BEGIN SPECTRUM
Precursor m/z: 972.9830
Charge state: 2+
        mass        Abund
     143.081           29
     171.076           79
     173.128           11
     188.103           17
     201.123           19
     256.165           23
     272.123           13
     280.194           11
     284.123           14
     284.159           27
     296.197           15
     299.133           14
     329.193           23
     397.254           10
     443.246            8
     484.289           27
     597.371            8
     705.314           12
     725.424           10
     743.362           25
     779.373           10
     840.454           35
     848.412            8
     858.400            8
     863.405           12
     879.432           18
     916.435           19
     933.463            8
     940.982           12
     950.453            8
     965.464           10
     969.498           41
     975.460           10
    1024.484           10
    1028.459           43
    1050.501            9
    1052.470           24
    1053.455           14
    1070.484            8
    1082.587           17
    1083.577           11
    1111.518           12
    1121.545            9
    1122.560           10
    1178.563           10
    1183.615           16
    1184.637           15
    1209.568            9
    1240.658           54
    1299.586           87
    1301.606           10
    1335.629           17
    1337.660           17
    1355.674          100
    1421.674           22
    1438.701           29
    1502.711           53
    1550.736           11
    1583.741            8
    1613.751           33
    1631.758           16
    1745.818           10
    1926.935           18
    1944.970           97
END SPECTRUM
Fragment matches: 397.254 = y3, 484.289 = y4, 597.371 = y5, 725.424 = y6, 840.454 = y7, 969.498 = y8, 1082.587 = y9, 1183.615 = y10, 1240.658 = y11, 1355.674 = y12, 1502.711 = y13, 1631.758 = y14, 916.435 = y16++, 201.123 = b2, 443.246 = b4, 705.314 = b6, 1337.660 = y12-H2O, 1613.751 = y14-H2O, 296.197 = b3-H2O, 173.128 = a2, 940.982 = p-CH4SO++
Peptide matches:
#1 ISIEM[Oxidation]N[Deamidated]GTLEDQLSHLK, very high, 99%
Formula: C82H137N21O31S; Monoisotopic mass: 1943.9510 Da; Error: +0.2 ppm; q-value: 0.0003; From protein: Alpha-actinin-4 (ACTN4, O43707); Taxon: Homo sapiens; Order not fixed by the main ion series: H15-K17

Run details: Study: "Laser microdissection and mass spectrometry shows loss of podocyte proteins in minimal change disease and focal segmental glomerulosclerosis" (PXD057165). Sampled organism(s): Homo sapiens. Sample conditions: material: kidney glomeruli (laser-microdissected, FFPE biopsy); clinical group: minimal change disease. Proteins were subjected to digestion with trypsin. Source instrument: Q Exactive.